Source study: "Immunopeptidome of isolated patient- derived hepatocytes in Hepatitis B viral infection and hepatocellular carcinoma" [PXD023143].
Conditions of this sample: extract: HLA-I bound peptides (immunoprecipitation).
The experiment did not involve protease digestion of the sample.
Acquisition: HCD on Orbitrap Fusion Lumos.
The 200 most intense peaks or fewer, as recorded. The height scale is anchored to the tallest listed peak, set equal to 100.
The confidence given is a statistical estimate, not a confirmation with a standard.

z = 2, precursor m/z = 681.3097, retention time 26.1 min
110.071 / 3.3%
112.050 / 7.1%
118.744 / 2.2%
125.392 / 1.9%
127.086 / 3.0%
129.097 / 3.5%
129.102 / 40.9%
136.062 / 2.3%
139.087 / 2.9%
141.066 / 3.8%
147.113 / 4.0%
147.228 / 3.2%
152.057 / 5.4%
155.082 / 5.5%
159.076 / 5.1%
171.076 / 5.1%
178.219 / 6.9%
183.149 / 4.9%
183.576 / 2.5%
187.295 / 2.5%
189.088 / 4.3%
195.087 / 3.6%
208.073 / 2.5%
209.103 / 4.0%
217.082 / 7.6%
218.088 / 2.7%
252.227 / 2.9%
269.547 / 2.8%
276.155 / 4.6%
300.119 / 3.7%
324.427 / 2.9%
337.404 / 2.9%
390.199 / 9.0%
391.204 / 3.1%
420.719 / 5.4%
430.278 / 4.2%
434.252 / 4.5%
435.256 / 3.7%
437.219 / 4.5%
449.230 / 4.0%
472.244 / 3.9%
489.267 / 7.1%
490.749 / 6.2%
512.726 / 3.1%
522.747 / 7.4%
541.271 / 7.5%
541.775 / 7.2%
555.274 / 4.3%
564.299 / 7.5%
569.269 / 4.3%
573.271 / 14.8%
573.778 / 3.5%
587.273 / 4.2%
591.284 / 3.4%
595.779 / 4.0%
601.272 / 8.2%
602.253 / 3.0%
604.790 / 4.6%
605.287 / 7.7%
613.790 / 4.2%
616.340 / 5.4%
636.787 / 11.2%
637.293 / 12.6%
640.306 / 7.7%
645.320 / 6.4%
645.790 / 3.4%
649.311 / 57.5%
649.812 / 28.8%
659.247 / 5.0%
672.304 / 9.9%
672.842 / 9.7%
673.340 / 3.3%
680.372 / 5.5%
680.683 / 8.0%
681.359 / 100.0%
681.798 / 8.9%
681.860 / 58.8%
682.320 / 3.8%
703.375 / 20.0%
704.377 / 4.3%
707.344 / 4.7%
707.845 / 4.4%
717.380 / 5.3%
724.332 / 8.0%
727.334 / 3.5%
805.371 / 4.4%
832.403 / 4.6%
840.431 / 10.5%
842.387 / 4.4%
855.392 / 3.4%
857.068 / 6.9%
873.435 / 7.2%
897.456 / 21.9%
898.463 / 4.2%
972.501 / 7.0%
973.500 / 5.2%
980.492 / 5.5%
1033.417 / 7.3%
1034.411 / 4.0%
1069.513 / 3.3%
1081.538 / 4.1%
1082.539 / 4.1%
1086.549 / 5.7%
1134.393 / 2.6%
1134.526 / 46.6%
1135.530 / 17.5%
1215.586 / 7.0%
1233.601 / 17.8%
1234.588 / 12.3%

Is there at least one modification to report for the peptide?
The answer is yes: oxidation on M4.

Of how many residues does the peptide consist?
Number of residues: 13.

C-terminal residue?
Alanine [A].

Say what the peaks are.
- 430.278: y(4)
- 616.340: y(6)
- 703.375: y(7)
- 840.431: y(8)
- 420.719: y(8) 2+
- 897.456: y(9)
- 449.230: y(9) 2+
- 522.747: y(10) 2+
- 573.271: y(11) 2+
- 217.082: b(2)
- 659.247: b(6)
- 601.272: b(11) 2+
- 636.787: b(12) 2+
- 980.492: y(10)-CH4SO
- 490.749: y(10)-CH4SO 2+
- 1081.538: y(11)-CH4SO
- 541.271: y(11)-CH4SO 2+
- 300.119: b(3)-H2O
- 189.088: a(2)
- 649.311: parent-CH4SO 2+
- 672.304: parent-H2O 2+
- 110.071: immonium H
- 541.775: y(11)-CH4SO 2+ 13C
- 573.778: y(11) 2+ 13C
- 637.293: b(12) 2+ 13C
- 649.812: parent-CH4SO 2+ 13C
- 704.377: y(7) 13C
- 898.463: y(9) 13C
- 1082.539: y(11)-CH4SO 13C

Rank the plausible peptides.
SETM[+15.9949]GHSADRLAA (99%)

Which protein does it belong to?
Trifunctional enzyme subunit beta, mitochondrial (HADHB, P55084), residues 220 to 232.

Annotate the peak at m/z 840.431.
At m/z 840.431 the ion is y(8), which denotes the last 8 residues (HSADRLAA), charge 1+.